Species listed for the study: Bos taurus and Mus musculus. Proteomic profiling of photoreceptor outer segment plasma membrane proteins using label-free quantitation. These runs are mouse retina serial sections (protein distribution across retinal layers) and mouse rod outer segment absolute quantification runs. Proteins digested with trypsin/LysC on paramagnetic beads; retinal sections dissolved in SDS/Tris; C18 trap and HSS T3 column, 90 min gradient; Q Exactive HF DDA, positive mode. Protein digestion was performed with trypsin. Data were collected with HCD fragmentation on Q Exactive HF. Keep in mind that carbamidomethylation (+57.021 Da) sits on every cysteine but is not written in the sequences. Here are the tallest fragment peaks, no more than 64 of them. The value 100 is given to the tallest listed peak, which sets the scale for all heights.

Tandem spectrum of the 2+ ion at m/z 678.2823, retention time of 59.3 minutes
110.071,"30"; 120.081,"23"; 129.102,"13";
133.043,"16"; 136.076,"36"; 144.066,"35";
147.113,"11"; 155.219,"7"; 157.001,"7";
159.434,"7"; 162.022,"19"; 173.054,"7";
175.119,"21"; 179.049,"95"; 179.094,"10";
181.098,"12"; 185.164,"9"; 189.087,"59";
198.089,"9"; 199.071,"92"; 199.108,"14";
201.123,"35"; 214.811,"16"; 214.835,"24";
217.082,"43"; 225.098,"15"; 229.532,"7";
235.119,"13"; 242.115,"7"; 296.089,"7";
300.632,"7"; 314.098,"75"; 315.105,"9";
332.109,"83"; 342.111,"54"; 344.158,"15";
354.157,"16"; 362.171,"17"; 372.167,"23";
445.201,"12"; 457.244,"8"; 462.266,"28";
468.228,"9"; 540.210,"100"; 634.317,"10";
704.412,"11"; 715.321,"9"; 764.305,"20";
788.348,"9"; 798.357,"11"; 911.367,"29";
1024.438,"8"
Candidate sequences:
* DTDLFSHPTYC: 99%
Mods: only the fixed ones
Precursor mass error: +0.1 ppm
Explained intensity: 70%
Bonds covered: 7 of 10
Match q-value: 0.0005
Cleavage: one end was not made by the enzyme
Annotation:
110.071 imm. H
120.081 imm. F
133.043 imm. C(cam)
136.076 imm. Y
179.049 y(1)
181.098 int PT-H2O
189.087 a(2)
199.071 b(2)-H2O
199.108 int PT
217.082 b(2)
225.098 int SH
235.119 int HP
314.098 b(3)-H2O
332.109 b(3)
342.111 y(2)
344.158 int PTY-H2O
354.157 int FSH-H2O
362.171 int PTY
372.167 int FSH
540.210 y(4)
764.305 y(6)
911.367 y(7)
1024.438 y(8)